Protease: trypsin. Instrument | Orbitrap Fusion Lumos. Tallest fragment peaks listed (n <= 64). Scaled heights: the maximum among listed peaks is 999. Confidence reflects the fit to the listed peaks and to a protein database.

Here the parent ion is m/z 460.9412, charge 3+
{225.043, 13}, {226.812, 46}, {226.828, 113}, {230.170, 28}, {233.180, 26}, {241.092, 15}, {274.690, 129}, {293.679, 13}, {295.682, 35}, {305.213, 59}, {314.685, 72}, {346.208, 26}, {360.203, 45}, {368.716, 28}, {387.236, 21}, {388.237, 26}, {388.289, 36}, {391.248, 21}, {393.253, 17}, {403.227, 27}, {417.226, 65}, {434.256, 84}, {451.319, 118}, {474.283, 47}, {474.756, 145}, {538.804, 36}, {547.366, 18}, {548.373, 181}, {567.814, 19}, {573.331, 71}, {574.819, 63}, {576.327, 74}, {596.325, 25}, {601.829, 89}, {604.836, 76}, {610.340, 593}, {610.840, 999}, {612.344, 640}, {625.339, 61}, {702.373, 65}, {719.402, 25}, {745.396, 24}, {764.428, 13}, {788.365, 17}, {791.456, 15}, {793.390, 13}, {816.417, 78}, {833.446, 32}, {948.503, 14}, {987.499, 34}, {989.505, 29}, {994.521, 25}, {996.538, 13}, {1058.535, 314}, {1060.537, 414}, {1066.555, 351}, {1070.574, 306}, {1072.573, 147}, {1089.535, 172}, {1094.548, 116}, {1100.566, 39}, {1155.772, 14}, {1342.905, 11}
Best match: (tmtpro)-RQ(deam)EGGPK(tmtpro)
Posterior probability: 0.40
Labelled peaks: y2++ 274.69 | b2++ 295.68 | whole tag 305.21 | b3++ 360.20 | b5++ 417.23 | y1 451.32 | y2 548.37 | b2-NH3 573.33 | b3-NH3 702.37 | b3 719.40 | y5 791.46 | b5-NH3 816.42 | b5 833.45